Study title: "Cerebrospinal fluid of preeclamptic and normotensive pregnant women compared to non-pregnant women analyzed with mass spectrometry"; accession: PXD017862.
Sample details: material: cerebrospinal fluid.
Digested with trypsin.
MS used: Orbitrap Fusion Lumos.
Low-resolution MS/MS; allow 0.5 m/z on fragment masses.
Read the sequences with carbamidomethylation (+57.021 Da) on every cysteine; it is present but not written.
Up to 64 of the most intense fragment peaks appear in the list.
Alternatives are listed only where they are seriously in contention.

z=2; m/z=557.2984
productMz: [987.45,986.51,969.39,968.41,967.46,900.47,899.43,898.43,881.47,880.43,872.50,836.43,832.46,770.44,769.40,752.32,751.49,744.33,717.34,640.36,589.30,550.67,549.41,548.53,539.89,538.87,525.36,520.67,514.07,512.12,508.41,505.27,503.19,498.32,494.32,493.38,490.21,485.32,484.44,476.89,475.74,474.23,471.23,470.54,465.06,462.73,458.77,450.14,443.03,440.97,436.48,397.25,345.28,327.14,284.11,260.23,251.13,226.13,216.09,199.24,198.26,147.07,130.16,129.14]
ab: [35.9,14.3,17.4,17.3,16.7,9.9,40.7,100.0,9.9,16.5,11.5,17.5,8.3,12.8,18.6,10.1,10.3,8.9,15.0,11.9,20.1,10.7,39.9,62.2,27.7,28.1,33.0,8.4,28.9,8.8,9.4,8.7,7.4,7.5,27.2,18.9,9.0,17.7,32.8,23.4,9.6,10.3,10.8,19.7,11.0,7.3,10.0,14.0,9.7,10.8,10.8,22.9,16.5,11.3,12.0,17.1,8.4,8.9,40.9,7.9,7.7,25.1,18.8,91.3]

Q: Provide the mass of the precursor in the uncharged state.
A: 1112.582 Da, from (m/z − 1.00728) × 2.

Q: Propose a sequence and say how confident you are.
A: SKEEDKHLK
Confidence in the match: high

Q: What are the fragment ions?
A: y(1)-H2O at 129.14 | y(1) at 147.07 | b(2)-H2O at 198.26 | b(2)-NH3 at 199.24 | b(2) at 216.09 | y(2) at 260.23 | b(3)-H2O at 327.14 | b(3) at 345.28 | y(3) at 397.25 | b(4) at 474.23 | b(8)(2+) at 484.44 | y(4) at 525.36 | precursor-H2O(2+) at 548.53 | b(5) at 589.30 | y(5) at 640.36 | b(6) at 717.34 | y(6) at 769.40 | b(7)-H2O at 836.43 | y(7)-H2O at 880.43 | y(7)-H2O M+1 at 881.47 | y(7) at 898.43 | y(7) M+1 at 899.43 | b(8) at 967.46

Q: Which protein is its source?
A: Osteopontin (SPP1, P10451), residues 291 to 299.

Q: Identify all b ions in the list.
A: b2, b3, b4, b5, b6 and b8.

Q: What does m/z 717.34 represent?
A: Ion: b(6). m/z: 717.34. Corresponds to the first 6 residues (SKEEDK), charge 1+.